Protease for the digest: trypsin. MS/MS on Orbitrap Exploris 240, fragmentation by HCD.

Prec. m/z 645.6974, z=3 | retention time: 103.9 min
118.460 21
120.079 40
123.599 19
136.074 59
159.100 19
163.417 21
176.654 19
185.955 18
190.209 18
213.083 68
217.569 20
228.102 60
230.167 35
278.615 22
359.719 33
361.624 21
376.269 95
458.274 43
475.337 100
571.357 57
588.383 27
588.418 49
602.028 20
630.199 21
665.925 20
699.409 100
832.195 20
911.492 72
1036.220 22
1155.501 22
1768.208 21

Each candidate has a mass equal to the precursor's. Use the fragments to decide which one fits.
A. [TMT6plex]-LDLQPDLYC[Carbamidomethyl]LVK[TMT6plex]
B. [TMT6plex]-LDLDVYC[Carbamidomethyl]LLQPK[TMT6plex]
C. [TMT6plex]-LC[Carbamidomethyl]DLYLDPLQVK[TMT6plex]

Candidate A. The b and y ion matches total 6 for A, 3 for B and 2 for C.

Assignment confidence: 99%
What each peak is: 136.074 (immonium Y) | 213.083 (internal PD) | 230.167 (whole tag) | 376.269 (y1) | 458.274 (b2) | 475.337 (y2) | 571.357 (b3) | 588.418 (y3) | 699.409 (b4) | 911.492 (b6)